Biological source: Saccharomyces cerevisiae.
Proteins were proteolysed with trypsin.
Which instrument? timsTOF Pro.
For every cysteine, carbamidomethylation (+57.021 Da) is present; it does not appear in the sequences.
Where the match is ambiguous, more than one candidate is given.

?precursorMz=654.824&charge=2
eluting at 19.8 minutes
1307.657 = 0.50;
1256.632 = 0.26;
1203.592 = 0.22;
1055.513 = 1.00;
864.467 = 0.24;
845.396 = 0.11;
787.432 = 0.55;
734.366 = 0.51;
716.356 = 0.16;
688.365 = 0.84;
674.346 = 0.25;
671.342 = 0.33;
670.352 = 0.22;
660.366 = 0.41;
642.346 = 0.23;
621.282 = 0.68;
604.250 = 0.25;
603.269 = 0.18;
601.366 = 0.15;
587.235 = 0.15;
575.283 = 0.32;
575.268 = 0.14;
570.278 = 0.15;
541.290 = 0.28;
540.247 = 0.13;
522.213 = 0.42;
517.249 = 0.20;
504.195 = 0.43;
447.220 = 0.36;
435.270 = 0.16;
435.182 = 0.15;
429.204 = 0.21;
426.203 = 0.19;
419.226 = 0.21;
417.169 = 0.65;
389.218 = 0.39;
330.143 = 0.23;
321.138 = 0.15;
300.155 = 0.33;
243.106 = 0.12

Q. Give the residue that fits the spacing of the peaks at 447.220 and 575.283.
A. Here the gap is 128.063, a match for glutamine (Q) with its residue mass of 128.059.

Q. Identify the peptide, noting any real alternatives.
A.
1) GELFQIVSNQSS - 99%

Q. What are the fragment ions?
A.
internal-NQ: 243.106
b3: 300.155
y3: 321.138
internal-LFQ: 389.218
y4-H2O: 417.169
a4: 419.226
internal-VSNQ: 429.204
y4: 435.182
b4: 447.220
y5: 522.213
b5: 575.283
y6-H2O: 603.269
y6-NH3: 604.250
y6: 621.282
a6: 660.366
b6-H2O: 670.352
b6-NH3: 671.342
b6: 688.365
y7-H2O: 716.356
y7: 734.366
b7: 787.432
y8-NH3: 845.396
b11: 1203.592

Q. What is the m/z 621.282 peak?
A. The m/z 621.282 peak is y6, meaning the last 6 residues (VSNQSS), charge 1+.

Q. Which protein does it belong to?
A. Alpha-factor-transporting ATPase (STE6, P12866), residues 1279 to 1290.

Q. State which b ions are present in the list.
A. b3, b4, b5, b6, b7 and b11.

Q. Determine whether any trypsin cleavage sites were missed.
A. No.